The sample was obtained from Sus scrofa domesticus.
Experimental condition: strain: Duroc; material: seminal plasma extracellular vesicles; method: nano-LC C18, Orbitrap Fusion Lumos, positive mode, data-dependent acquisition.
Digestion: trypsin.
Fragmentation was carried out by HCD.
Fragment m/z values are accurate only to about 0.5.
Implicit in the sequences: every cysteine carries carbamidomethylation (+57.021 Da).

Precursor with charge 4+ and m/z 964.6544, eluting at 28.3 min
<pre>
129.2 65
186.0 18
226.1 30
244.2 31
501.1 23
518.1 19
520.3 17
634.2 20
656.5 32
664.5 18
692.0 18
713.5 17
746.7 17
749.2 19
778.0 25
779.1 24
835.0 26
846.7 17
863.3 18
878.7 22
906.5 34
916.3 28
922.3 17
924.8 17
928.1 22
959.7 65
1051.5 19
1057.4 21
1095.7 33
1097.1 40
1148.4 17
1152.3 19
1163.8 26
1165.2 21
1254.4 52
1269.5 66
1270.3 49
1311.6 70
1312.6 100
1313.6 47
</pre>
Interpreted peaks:
  129.2 y1-18
  634.2 b5
  656.5 y11^2
  778.0 b13^2
  1051.5 y18^2
  1311.6 y11
  1312.6 b23-18^2
Hits:
* TKDCEECTCGQNAISCCNTAAIPTGYDTNKCQK | 60%